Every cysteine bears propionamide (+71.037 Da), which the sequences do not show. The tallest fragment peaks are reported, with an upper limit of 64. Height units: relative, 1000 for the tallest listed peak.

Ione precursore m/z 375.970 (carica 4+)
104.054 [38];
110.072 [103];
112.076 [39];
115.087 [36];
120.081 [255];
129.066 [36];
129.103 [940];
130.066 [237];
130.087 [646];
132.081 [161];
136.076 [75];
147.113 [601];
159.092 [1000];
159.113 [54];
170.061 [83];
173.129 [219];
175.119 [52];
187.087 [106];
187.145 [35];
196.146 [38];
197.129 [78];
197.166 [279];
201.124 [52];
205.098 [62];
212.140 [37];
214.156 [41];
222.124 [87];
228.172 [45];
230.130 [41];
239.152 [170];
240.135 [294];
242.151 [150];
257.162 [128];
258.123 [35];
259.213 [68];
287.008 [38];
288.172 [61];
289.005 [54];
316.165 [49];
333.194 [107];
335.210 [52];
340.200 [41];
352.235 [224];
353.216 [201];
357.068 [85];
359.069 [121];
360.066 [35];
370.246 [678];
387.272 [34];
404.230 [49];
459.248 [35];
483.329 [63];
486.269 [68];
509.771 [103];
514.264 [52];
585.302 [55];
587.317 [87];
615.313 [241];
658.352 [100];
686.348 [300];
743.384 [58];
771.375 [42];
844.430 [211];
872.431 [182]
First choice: KQLITVREEAWK
Confidence: 0.99
PTMs: none
Calculated mass: 1499.8460 Da
Intensity explained: 61%
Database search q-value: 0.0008
Protein: Supervillin (SVIL, O95425)
Residues: 1188-1199
Neutral mass: 1499.851 Da
Peaks accounted for:
147.113  y(1)
333.194  y(2)
404.230  y(3)
459.248  y(7)^2+
509.771  y(8)^2+
257.162  b(2)
370.246  b(3)
483.329  b(4)
129.103  y(1)-18
130.087  y(1)-17
316.165  y(2)-17
239.152  b(2)-18
240.135  b(2)-17
352.235  b(3)-18
353.216  b(3)-17
173.129  internal TV-28
201.124  internal TV
214.156  internal QL-28
230.130  internal AW-28
242.151  internal QL
258.123  internal AW
486.269  internal TVRE
514.264  internal VREE
159.092  Imm-W

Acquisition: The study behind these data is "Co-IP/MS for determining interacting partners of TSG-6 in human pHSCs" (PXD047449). The sample was taken from Homo sapiens. Recorded for this sample: material: primary hepatic stellate cells; treatment: vehicle (PBS); time: 2 h; extract: anti-His tag co-immunoprecipitation. The peptides result from digestion with trypsin. Precursors were fragmented using HCD; instrument: Orbitrap Fusion.